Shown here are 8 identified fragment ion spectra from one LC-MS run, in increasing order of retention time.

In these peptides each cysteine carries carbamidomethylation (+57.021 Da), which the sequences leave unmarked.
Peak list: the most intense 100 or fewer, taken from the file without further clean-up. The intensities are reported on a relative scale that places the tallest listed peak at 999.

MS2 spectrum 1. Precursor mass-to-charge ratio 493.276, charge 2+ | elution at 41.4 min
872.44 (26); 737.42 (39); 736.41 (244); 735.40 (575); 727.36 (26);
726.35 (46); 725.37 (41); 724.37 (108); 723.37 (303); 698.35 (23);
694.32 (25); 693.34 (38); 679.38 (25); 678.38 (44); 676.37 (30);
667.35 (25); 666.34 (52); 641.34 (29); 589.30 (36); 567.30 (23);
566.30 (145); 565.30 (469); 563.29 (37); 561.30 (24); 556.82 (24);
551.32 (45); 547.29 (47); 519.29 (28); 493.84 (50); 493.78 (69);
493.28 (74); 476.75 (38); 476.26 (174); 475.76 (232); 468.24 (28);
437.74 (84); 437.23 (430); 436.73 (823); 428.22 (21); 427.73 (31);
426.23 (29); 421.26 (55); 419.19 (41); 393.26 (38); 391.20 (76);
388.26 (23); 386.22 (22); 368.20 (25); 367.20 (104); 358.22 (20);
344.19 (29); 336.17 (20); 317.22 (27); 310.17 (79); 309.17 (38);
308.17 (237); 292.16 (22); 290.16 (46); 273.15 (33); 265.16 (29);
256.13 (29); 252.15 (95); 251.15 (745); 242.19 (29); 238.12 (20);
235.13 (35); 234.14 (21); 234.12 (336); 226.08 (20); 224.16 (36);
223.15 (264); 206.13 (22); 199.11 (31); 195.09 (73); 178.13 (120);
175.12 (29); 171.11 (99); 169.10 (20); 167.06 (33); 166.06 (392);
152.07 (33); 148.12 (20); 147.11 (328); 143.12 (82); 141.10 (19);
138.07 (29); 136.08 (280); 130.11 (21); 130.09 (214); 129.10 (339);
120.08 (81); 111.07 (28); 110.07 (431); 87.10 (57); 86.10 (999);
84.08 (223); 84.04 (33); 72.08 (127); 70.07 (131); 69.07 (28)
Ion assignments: 70.07 imm(P), 84.08 imm(K-NH3), 86.10 imm(L/I), 87.10 imm(L/I) isotope, 110.07 imm(H), 111.07 imm(H) isotope, 129.10 y1-H2O, 130.09 y1-NH3, 130.11 y1-H2O isotope, 136.08 imm(Y), 143.12 internal GL-CO, 147.11 y1, 148.12 y1 isotope, 171.11 internal GL, 195.09 internal HG, 199.11 internal PT, 223.15 a2, 224.16 a2 isotope, 238.12 internal PTG-H2O, 251.15 b2, 252.15 b2 isotope, 256.13 internal PTG, 290.16 b3-H2O, 292.16 y2-H2O, 308.17 b3, 309.17 b3 isotope, 310.17 y2, 367.20 y3, 368.20 y3 isotope, 393.26 a4, 419.19 internal PTGY, 421.26 b4, 427.73 y8-H2O++, 428.22 y8-NH3++, 436.73 y8++, 437.23 y8++ isotope, 437.74 y8++ 2nd isotope, 468.24 y4, 493.28 p++, 493.78 p++ isotope, 547.29 y5-H2O, 565.30 y5, 566.30 y5 isotope, 567.30 y5 2nd isotope, 676.37 b7, 678.38 y6, 679.38 y6 isotope, 735.40 y7, 736.41 y7 isotope, 737.42 y7 2nd isotope, 872.44 y8
Sequence: LHGLPTGYK (very strong, 99%)
Matched intensity: 73%
Cleavages seen: 8 of 8
Precursor neutral mass: 984.537 Da
Order taken from the database: none

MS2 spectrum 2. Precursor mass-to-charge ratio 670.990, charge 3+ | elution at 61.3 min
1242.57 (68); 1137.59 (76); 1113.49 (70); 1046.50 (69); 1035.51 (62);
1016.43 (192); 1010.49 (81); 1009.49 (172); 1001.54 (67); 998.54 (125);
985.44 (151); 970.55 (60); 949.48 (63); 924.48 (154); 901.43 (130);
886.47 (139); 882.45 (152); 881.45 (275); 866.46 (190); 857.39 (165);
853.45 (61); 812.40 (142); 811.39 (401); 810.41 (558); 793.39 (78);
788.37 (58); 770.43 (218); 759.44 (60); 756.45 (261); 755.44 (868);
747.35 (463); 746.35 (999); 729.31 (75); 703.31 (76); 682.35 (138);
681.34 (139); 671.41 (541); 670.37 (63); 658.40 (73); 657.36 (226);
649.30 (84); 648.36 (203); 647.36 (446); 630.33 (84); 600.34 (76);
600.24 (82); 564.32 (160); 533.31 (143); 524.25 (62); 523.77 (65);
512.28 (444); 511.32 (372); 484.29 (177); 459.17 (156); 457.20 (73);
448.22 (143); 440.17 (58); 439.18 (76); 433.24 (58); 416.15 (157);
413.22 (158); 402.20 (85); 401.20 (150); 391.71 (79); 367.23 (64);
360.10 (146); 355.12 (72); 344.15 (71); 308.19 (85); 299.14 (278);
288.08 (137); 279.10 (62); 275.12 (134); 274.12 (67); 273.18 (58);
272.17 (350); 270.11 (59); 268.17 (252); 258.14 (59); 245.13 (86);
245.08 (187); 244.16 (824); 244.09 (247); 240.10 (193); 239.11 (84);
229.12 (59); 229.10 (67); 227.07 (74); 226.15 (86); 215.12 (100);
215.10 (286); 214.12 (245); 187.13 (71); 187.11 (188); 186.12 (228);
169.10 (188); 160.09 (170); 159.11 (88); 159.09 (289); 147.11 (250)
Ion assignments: 147.11 y1, 159.09 imm(W), 299.14 internal PSN, 308.19 b3, 448.22 y3, 533.31 b5, 600.24 internal PSNWD, 630.33 b6-NH3, 647.36 b6, 648.36 b6 isotope, 649.30 y5, 729.31 y6-NH3, 746.35 y6, 747.35 y6 isotope, 793.39 b7-NH3, 810.41 b7, 853.45 a8, 857.39 y7-NH3, 881.45 b8, 882.45 b8 isotope, 985.44 y8-NH3, 1009.49 b9, 1010.49 b9 isotope, 1113.49 y9-NH3
Sequence: PPLPQNYAQQQPSNWDK (very strong, 99%)
Matched intensity: 31%
Cleavages seen: 10 of 16
Precursor neutral mass: 2009.948 Da
Order taken from the database: P1-L3, P4-Q5, S13-N14, W15-D16

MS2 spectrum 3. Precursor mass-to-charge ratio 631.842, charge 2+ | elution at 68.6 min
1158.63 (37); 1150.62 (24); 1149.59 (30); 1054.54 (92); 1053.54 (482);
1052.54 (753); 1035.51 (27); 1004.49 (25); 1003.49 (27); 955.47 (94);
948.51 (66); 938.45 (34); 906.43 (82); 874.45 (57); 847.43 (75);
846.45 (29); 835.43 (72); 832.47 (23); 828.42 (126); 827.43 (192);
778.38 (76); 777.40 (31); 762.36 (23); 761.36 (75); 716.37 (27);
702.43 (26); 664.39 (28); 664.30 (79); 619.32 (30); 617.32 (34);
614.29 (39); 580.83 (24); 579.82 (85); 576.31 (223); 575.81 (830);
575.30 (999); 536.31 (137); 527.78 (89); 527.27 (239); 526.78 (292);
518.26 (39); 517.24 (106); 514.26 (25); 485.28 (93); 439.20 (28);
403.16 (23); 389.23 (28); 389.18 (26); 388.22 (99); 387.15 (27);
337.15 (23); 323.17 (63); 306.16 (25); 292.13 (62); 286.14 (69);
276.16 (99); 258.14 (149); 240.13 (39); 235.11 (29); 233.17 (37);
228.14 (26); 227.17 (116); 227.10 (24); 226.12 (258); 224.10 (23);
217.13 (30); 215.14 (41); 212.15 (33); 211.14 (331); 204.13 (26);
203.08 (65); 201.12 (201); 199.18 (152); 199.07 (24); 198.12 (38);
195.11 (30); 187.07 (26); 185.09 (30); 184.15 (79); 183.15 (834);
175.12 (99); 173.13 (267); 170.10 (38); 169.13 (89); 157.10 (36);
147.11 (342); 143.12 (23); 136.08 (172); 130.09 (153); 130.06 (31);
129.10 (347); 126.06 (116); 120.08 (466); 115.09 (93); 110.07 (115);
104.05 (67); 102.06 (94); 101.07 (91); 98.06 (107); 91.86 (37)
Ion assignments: 101.07 imm(Q), 102.06 imm(E), 120.08 imm(F), 129.10 y1-H2O, 130.09 y1-NH3, 136.08 imm(Y), 147.11 y1, 183.15 a2, 184.15 a2 isotope, 195.11 internal PP, 198.12 internal PQ-CO, 211.14 b2, 212.15 b2 isotope, 226.12 internal PQ, 258.14 y2-H2O, 276.16 y2, 292.13 internal QY, 323.17 internal PPQ, 389.18 internal PQY, 439.20 internal YQF, 517.24 internal PQYQ, 518.26 y8-NH3++, 526.78 y8++, 536.31 y4, 575.30 y9++, 614.29 internal PPQYQ, 664.30 internal PQYQF, 827.43 y6, 846.45 a7, 874.45 b7, 938.45 y7-NH3, 955.47 y7, 1035.51 y8-NH3, 1052.54 y8, 1053.54 y8 isotope, 1054.54 y8 2nd isotope, 1149.59 y9
Sequence: LPPQYQFLEK (very strong, 99%)
Matched intensity: 60%
Cleavages seen: 8 of 9
Precursor neutral mass: 1261.669 Da
Order taken from the database: Y5-Q6

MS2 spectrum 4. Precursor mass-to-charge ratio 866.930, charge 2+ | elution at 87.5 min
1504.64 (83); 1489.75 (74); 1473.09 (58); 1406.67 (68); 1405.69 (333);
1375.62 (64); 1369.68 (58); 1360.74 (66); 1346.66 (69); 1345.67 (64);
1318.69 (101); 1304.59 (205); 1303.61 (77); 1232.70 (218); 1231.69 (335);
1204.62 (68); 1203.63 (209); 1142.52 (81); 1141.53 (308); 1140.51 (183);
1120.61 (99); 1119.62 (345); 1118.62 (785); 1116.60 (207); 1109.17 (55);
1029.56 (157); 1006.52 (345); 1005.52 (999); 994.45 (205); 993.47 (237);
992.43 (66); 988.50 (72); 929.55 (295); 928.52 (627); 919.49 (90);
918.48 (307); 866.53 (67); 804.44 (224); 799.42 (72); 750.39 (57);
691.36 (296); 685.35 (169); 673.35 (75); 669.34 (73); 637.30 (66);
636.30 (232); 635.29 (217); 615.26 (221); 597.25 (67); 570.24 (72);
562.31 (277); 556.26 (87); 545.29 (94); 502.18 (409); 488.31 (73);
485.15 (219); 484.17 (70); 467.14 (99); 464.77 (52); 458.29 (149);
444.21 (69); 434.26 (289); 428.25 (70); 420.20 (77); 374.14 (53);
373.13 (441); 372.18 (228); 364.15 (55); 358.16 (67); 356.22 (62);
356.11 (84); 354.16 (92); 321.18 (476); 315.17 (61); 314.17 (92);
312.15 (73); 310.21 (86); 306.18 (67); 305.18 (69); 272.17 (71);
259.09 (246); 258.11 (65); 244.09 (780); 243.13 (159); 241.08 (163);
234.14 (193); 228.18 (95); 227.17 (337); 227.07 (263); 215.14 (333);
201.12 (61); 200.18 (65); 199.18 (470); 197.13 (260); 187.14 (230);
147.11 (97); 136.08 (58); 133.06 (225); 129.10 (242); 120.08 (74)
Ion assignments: 129.10 y1-H2O, 147.11 y1, 199.18 internal LL-CO, 200.18 internal LL-CO isotope, 201.12 internal LS, 215.14 internal EL-CO, 227.07 b2-NH3, 227.17 internal LL, 228.18 internal LL isotope, 234.14 y2, 243.13 internal EL, 244.09 b2, 258.11 internal QE, 259.09 internal EE, 315.17 internal LSN, 321.18 y3, 354.16 internal EEL-H2O, 356.11 b3-NH3, 372.18 internal EEL, 373.13 b3, 374.14 b3 isotope, 428.25 internal LLSN, 434.26 y4, 444.21 internal SNLE, 484.17 b4-H2O, 485.15 b4-NH3, 502.18 b4, 545.29 y5-NH3, 562.31 y5, 597.25 b5-H2O, 615.26 b5, 673.35 y6-H2O, 691.36 y6, 804.44 y7, 918.48 y8, 919.49 y8 isotope, 988.50 y9-NH3, 1005.52 y9, 1006.52 y9 isotope, 1118.62 y10, 1119.62 y10 isotope, 1231.69 y11, 1360.74 y12, 1489.75 y13
Sequence: DQEELLSNLEQISSK (very strong, 99%)
Matched intensity: 59%
Cleavages seen: 13 of 14
Precursor neutral mass: 1731.845 Da
Order taken from the database: D1-Q2

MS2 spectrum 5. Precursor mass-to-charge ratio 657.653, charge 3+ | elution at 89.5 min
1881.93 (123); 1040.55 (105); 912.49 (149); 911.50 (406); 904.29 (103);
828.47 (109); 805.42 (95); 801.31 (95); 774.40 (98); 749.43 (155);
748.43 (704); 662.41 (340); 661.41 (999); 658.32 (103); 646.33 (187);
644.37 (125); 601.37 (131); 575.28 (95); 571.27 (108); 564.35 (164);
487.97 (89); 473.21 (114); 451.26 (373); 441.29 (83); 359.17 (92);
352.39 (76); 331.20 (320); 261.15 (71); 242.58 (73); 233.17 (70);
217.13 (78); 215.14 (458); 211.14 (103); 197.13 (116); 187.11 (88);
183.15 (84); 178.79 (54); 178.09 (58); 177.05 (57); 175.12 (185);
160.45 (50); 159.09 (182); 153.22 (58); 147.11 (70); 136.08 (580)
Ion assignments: 136.08 imm(Y), 175.12 y1, 183.15 internal LP-CO, 211.14 internal LP, 215.14 a2, 331.20 y5++, 359.17 internal PFN, 451.26 y3, 473.21 internal PFNN, 564.35 y4, 644.37 y5-NH3, 661.41 y5, 662.41 y5 isotope, 748.43 y6, 749.43 y6 isotope, 911.50 y7, 1040.55 y8
Sequence: ELPFNNSEEYSPLLYR (strong, 90%)
Matched intensity: 67%
Cleavages seen: 7 of 15
Precursor neutral mass: 1969.937 Da
Order taken from the database: E1-E8, L14-Y15

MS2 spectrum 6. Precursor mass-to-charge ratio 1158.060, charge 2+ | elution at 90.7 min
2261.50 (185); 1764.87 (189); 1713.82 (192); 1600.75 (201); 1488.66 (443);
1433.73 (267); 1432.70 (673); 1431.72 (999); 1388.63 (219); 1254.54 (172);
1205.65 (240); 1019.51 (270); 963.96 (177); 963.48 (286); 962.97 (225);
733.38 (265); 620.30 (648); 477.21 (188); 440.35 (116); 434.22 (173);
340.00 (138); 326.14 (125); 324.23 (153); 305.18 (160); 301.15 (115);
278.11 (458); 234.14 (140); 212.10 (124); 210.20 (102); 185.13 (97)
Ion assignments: 212.10 internal PN, 234.14 y2, 278.11 b2, 305.18 y3, 434.22 y4, 620.30 y5, 733.38 y6, 962.97 y19++, 1019.51 y9, 1431.72 y13, 1713.82 y17
Sequence: YNLPNGGPAPESVTNAIWEASK (strong, 90%)
Matched intensity: 47%
Cleavages seen: 10 of 21
Precursor neutral mass: 2314.105 Da
Order taken from the database: Y1-N2, P4-N5, G6-A9, P10-V13, T14-A16, S21-K22

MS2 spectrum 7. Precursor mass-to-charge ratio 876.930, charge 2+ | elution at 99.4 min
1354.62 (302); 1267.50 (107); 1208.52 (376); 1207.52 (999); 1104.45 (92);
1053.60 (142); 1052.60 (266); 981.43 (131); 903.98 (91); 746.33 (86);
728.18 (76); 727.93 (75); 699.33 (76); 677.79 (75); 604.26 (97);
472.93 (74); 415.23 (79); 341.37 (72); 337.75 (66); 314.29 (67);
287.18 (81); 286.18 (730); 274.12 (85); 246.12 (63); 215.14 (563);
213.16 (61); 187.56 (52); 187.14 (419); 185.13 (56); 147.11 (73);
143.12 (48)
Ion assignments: 147.11 y1, 185.13 internal LA, 187.14 a2, 215.14 b2, 286.18 b3, 287.18 b3 isotope, 604.26 y9++, 677.79 y10++, 981.43 y7, 1207.52 y9, 1208.52 y9 isotope
Sequence: TLALFPEDQWEEFK (strong, 90%)
Matched intensity: 65%
Cleavages seen: 6 of 13
Precursor neutral mass: 1751.845 Da
Order taken from the database: T1-L2, P6-E7, D8-F13

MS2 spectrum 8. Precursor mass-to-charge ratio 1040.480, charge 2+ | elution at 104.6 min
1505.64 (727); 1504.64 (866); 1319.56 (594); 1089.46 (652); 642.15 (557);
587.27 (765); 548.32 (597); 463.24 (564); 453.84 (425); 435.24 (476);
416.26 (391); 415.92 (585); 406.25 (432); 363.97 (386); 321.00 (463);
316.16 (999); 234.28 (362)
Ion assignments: 316.16 b3, 435.24 a4, 463.24 b4, 587.27 y5, 1089.46 y9, 1504.64 y12, 1505.64 y12 isotope
Sequence: FPAFIWQTWSNDEGPER (strong, 90%)
Matched intensity: 51%
Cleavages seen: 5 of 16
Precursor neutral mass: 2078.945 Da
Order taken from the database: F1-A3, W6-T8, W9-D12, E13-R17

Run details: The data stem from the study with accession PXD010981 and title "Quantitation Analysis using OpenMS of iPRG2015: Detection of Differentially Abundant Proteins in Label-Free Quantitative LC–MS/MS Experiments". Organism: Saccharomyces cerevisiae. Benchmark study testing how statistical analysis affects the detection of differentially abundant proteins in label-free LC-MS/MS. Four samples with a constant yeast tryptic digest background were spiked with six proteins at different known amounts, and each sample was analysed in three acquisitions. This project holds the OpenMS analysis exported to mzTab. Yeast tryptic digest (200 ng) spiked with six protein digests; reduced, iodoacetamide-alkylated, trypsin digested; 110 min C18 nanoLC gradient on Easy-nLC 1000; Q Exactive DDA top-10 HCD, profile mode. Recorded for this sample: strain: S288c (ATCC 204508); material: tryptic digest of whole cells with spiked-in protein digests; spike-in mixture: sample 1. The digestion used trypsin. Measured on Q Exactive (HCD).